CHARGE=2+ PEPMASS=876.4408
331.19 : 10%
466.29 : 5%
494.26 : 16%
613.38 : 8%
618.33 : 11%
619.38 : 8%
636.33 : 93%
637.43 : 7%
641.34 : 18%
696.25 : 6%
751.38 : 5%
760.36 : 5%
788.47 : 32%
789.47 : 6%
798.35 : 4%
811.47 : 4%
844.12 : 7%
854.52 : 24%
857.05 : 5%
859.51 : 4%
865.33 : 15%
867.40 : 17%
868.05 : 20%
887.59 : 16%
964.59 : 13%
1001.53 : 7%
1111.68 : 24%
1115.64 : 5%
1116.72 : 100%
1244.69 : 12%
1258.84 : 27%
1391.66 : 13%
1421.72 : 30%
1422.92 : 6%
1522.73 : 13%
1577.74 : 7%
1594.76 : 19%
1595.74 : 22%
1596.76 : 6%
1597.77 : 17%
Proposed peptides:
1) [TMT6plex]-TYFFVNDQFWR (prob. 99%)
Modifications: a TMT 6/10/11-plex tag on the N-terminus
Chemical formula: C83[13C]4H115N18[15N]O20
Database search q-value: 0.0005
From protein: Neutrophil collagenase (MMP8, P22894)
Species: Homo sapiens
Residues the ladder does not order: none
Labelled peaks: b7 at 1116.72, y4 at 636.33, b4 at 788.47, y10 at 1421.72, y9 at 1258.84, y8 at 1111.68, b3 at 641.34, precursor-18(2+) at 867.40, b2 at 494.26, b5 at 887.59, y6 at 865.33, y7 at 964.59, b9 at 1391.66, b8 at 1244.69, y4-18 at 618.33, b1 at 331.19, a3 at 613.38, y4 M+1 at 637.43, b10 at 1577.74, b6 at 1001.53, b4 M+1 at 789.47, a4 at 760.36, y5 at 751.38, a2 at 466.29, a5 at 859.51

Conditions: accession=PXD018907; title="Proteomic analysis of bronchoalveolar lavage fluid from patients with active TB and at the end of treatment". Sample origin: Homo sapiens. Exploratory study of the host proteome in bronchoalveolar lavage fluid supernatant from tuberculosis patients, comparing active pretreatment TB cases with clinically cured patients at the end of standard 6-month therapy (one of whom later relapsed). All ten patient samples were multiplexed in a single TMT 10-plex set and fractionated into 10 fractions before LC-MS. Recorded for this sample: material: bronchoalveolar lavage fluid supernatant; mixed groups: active TB pretreatment and end of treatment in one TMT set; extract: albumin and IgG depleted, C18 StageTip fractionated peptides; fraction: fraction 8. The protease used was trypsin. Fragmentation by CID; spectra measured on Orbitrap Fusion Lumos. Expect fragment mass errors of up to 0.5 m/z.